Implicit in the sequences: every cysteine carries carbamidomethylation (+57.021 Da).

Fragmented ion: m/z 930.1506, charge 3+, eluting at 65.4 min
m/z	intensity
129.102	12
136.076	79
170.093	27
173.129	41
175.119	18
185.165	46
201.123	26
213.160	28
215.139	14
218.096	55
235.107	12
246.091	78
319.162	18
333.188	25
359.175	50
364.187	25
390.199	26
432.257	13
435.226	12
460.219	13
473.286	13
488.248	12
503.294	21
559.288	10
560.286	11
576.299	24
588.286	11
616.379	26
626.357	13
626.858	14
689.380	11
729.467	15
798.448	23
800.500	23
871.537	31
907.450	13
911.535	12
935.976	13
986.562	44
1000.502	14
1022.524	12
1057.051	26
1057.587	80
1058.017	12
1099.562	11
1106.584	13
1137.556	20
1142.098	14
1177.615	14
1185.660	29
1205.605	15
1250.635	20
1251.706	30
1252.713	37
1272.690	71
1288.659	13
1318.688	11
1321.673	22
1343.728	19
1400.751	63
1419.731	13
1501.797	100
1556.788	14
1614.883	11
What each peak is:
y1-H2O 129.10
Imm-Y 136.08
a2 173.13
b2 201.12
y3 319.16
b3 364.19
y4 390.20
b4 435.23
b5-H2O 488.25
b6-H2O 559.29
y6 576.30
y7 689.38
y19++ 935.98
y20++ 1000.50
y21++ 1057.05
y22++ 1106.58
y23++ 1142.10
y24++ 1177.62
y12 1205.61
y13 1318.69
b27++ 1321.67
y14 1419.73
y15 1556.79
Peptide: SLYAAAVLEGTGVHTINSTDVISVAGDK (0.99)
Mods: none
Observed mass: 2787.430 Da
Residues whose order the peaks leave open: S1-L2, G10-V13, N17-V21, S23-V24, G26-D27
Probably mixed in: NMITGASQADAAILAVSAR (2+, m/z 930.49): y1 175.12, b2 246.09, y3 333.19, b3 359.18, y4 432.26, y5 503.29, b6 588.29, y6 616.38, y7 729.47, y8 800.50, y9 871.54, y10 986.56, y12 1185.66, y13 1272.69, y14 1343.73, y15 1400.75, y16 1501.80, y17 1614.88

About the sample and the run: Conditions of this sample: organism: Metallosphaera javensis; material: whole cells; treatment: none (host monoculture). The enzyme used for digestion was trypsin. Instrument and fragmentation method: Orbitrap Exploris 480, HCD.